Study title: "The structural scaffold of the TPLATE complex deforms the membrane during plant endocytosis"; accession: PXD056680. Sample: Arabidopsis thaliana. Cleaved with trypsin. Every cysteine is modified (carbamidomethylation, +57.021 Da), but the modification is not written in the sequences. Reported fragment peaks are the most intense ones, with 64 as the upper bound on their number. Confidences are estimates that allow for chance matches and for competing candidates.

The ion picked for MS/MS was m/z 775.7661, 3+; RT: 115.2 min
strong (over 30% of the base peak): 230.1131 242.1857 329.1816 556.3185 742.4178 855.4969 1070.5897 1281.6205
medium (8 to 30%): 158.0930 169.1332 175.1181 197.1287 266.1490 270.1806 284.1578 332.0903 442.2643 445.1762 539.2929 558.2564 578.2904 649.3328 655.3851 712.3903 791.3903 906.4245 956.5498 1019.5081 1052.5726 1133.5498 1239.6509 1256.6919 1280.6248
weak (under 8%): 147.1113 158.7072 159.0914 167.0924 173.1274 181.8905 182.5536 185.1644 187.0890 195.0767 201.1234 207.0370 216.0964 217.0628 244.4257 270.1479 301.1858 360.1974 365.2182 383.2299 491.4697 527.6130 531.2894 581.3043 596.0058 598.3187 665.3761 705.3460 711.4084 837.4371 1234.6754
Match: TQVISTVGSPVSVNTISVPVNAR
Estimated confidence: 0.99
Monoisotopic mass: 2324.2700 Da
Precursor mass error: +2.8 ppm
Matched intensity: 59%
Fragment matches: 742.4178 -> y7 | 556.3185 -> y5 | 230.1131 -> b2 | 329.1816 -> b3 | 855.4969 -> y8 | 1070.5897 -> y10 | 655.3851 -> y6 | 175.1181 -> y1 | 442.2643 -> b4 | 284.1578 -> int SPV | 169.1332 -> int PV-CO | 539.2929 -> y5-NH3 | 956.5498 -> y9 | 1256.6919 -> y12 | 266.1490 -> int SPV-H2O | 197.1287 -> int PV | 158.0930 -> y1-NH3 | 712.3903 -> b7-NH3 | 216.0964 -> int NT | 598.3187 -> int PVSVNT | 383.2299 -> int PVSV | 201.1234 -> int IS | 360.1974 -> y3 | 173.1274 -> int IS-CO | 301.1858 -> a3 | 270.1479 -> y5-NH3^2+